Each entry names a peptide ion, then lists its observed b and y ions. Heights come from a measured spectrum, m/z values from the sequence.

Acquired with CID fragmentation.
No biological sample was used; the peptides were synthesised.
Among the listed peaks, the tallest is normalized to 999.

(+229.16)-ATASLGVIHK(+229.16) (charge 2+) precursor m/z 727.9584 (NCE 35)
301.207	170	b1+
376.276	709	y1+
402.255	190	b2+
448.300	20	y6++
473.292	280	b3+
491.816	10	y7++
513.335	999	y2+
527.335	20	y8++
540.324	30	b9++
560.324	390	b4+
577.858	60	y9++
626.419	609	y3+
673.408	370	b5+
730.430	190	b6+
782.509	649	y5+
829.498	779	b7+
895.593	260	y6+
942.582	829	b8+
982.625	340	y7+
1053.662	200	y8+
1079.641	350	b9+
1154.709	280	y9+

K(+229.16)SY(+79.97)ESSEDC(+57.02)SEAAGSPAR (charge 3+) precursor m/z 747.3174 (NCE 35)
343.209	50	y3+
430.241	30	y4+
487.262	100	y5+
558.299	50	y6+
560.738	20	y11++
618.255	30	b8++
625.259	10	y12++
629.337	40	y7+
688.327	10	b3+
698.271	30	b9++
712.291	999	y14++
806.308	40	b11++
841.826	70	b12++
845.411	20	y9+
877.345	140	b13++
898.327	10	y16++
905.856	60	b14++
941.844	20	y17++
949.372	90	b15++
1033.417	20	b17++
1120.476	20	b7+

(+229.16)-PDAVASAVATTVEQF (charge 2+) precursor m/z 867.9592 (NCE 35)
294.145	65	y2+
423.187	164	y3+
442.250	49	b2+
513.287	82	b3+
522.256	98	y4+
612.355	196	b4+
623.304	262	y5+
683.393	180	b5+
724.351	262	y6+
770.425	164	b6+
795.388	721	y7+
841.462	409	b7+
894.457	164	y8+
940.530	999	b8+
965.494	82	y9+
1011.567	507	b9+
1052.526	82	y10+
1112.615	475	b10+
1123.563	115	y11+
1213.663	115	b11+
1222.631	49	y12+
1293.668	33	y13+
1312.731	196	b12+
1441.774	196	b13+

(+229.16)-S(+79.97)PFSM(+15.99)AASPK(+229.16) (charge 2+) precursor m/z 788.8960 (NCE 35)
376.276	430	y1+
397.169	819	b1+
473.328	999	y2+
494.221	10	b2+
542.289	70	y8++
560.361	320	y3+
590.815	60	y9++
631.398	280	y4+
641.290	180	b3+
702.435	280	y5+
728.322	40	b4+
849.470	110	y6+
875.357	50	b5+
936.502	150	y7+
946.394	110	b6+
1017.431	240	b7+
1104.463	80	b8+
1180.623	899	y9+
1201.516	40	b9+

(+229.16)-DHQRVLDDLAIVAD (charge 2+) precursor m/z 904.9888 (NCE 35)
345.197	80	b1+
482.256	10	b2+
547.301	180	b7++
600.335	30	y11++
601.356	10	y6+
604.815	270	b8++
610.315	20	b3+
661.357	180	b9++
696.875	789	b10++
716.383	20	y7+
732.894	30	y13++
753.417	999	b11++
766.416	20	b4+
802.952	779	b12++
831.409	30	y8+
838.470	490	b13++
865.484	130	b5+
978.568	40	b6+
1093.595	100	b7+
1208.622	80	b8+
1321.706	20	b9+
1392.743	30	b10+
1464.781	70	y13+
1505.827	20	b11+

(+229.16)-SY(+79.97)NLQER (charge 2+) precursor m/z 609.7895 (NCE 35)
175.119	160	y1+
304.162	310	y2+
317.202	70	b1+
432.220	240	y3+
451.692	10	y6++
545.304	220	y4+
659.347	80	y5+
674.275	509	b3+
787.359	589	b4+
902.377	100	y6+
915.417	859	b5+
1044.460	999	b6+

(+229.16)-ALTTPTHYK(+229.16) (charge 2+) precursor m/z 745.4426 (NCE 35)
301.207	280	b1+
376.276	330	y1+
389.226	20	y4++
414.291	250	b2+
437.753	30	y5++
476.277	30	b7++
488.277	10	y6++
515.339	290	b3+
538.801	40	y7++
539.339	390	y2+
557.808	30	b8++
595.343	30	y8++
616.387	470	b4+
676.398	190	y3+
713.440	500	b5+
777.446	30	y4+
814.487	80	b6+
874.498	999	y5+
951.546	170	b7+
975.546	260	y6+
1076.594	300	y7+
1114.609	160	b8+
1189.678	150	y8+

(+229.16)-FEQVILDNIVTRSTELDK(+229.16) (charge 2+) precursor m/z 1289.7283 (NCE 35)
376.276	200	y1+
377.239	50	b1+
491.303	60	y2+
506.281	70	b2+
604.387	100	y3+
634.340	200	b3+
733.408	230	b4+
752.930	210	y11++
829.477	10	b12++
834.477	40	y5+
846.492	190	b5+
866.986	20	y13++
872.993	20	b13++
921.509	90	y6+
923.528	40	y14++
959.576	110	b6+
973.062	40	y15++
988.039	50	b15++
1037.091	110	y16++
1044.581	70	b16++
1074.603	929	b7+
1077.610	40	y7+
1102.094	999	b17++
1178.658	80	y8+
1188.646	60	b8+
1277.726	20	y9+
1301.730	40	b9+
1390.810	30	y10+
1400.799	60	b10+
1501.846	20	b11+
1504.853	919	y11+
1619.880	110	y12+
1657.948	50	b12+
1732.964	100	y13+
1744.979	50	b13+
1846.027	130	b14+
1945.117	30	y15+
1975.070	100	b15+

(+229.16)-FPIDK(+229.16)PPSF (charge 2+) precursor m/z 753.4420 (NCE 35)
350.171	50	y3+
377.239	490	b1+
447.224	230	y4+
474.291	20	b2+
516.800	10	y7++
530.334	230	b5++
565.326	70	y8++
578.860	80	b6++
587.375	60	b3+
627.387	10	b7++
670.903	150	b8++
702.402	999	b4+
804.482	999	y5+
919.509	80	y6+
1032.593	30	y7+
1059.660	160	b5+
1129.646	899	y8+

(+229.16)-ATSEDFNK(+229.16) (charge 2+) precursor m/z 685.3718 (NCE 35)
301.207	110	b1+
376.276	180	y1+
402.255	40	b2+
484.748	20	y6++
489.287	70	b3+
490.319	80	y2+
535.272	10	y7++
618.330	180	b4+
637.387	999	y3+
733.357	819	b5+
752.414	210	y4+
880.425	50	b6+
881.457	30	y5+
968.489	150	y6+
994.468	130	b7+
1069.536	240	y7+